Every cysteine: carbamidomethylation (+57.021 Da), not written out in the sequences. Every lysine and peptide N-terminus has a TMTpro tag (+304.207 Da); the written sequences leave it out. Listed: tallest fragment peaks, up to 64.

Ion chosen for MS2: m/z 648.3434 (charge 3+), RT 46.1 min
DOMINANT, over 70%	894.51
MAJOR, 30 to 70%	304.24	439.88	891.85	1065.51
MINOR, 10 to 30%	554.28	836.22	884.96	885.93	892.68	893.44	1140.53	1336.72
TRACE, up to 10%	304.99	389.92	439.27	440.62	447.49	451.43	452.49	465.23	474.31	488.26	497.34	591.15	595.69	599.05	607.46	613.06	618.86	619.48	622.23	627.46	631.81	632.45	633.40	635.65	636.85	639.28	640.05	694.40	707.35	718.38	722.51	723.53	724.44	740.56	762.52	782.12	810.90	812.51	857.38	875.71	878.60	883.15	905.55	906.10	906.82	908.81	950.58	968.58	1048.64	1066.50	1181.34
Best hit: CIEENN[Deamidated]GVDKR (about even) or CLEENN[Deamidated]GVDKR (about even)
I/L variants: identical fragment masses.
Precursor neutral mass: 1942.008 Da
Fragment annotation for the leading candidate:
- y2^2, 304.24
- y5^2, 439.88
- b1, 465.23
- y6^2, 497.34
- y7^2, 554.28
- y2, 607.46
- y8^2, 618.86
- b3, 707.35
- y3, 722.51
- b4, 836.22
- y5, 878.60
- b10^2, 884.96
- b5, 950.58
- b6, 1065.51
- b6+i, 1066.50
- b9, 1336.72

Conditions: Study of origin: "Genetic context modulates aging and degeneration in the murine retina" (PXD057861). The sample is from Mus musculus. Sample conditions: material: retina; mixed conditions: nine mouse strains at 4, 12 and 18 months, both sexes, plus pooled carrier channel. The digesting enzyme was trypsin. Acquired on Orbitrap Eclipse with CID. Fragment tolerance: 0.5 m/z.